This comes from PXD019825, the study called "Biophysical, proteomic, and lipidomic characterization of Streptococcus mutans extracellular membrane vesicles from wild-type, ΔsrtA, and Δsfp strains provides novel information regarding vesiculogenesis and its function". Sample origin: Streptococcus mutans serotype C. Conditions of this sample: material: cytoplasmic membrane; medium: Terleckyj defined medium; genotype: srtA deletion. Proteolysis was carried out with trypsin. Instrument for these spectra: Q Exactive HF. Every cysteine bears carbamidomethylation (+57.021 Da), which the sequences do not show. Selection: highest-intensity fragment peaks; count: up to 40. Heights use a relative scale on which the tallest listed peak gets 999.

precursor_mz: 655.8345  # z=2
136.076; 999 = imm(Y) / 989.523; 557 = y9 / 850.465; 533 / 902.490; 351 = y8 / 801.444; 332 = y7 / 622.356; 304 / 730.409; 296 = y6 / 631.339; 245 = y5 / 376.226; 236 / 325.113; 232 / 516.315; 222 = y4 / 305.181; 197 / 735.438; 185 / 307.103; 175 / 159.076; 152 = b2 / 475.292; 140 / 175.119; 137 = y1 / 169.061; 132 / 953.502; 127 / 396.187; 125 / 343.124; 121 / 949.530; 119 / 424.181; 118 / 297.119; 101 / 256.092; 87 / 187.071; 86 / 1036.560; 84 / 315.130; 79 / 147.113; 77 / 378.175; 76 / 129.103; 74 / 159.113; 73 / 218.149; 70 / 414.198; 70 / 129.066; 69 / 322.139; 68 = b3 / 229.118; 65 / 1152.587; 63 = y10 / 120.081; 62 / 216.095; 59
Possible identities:
  TGYSTAVDVLER, probability 99%
Formula: C56H91N15O21
Monoisotopic mass: 1309.6514 Da
Explained intensity: 47%
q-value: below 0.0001
From protein: DNA polymerase I (polA, A0AAX1K1A8)
Species: Streptococcus mutans
Observed mass: 1309.654 Da
Residues whose order the peaks leave open: T1-G2, V9-E11
Another precursor seems to contribute: EGSSVDIFVASAK (2+, m/z 655.34): y1 (147.113) | b2 (187.071) | y2 (218.149) | y3 (305.181) | y6 (622.356) | y7 (735.438) | y8 (850.465) | y9 (949.530) | y10 (1036.560)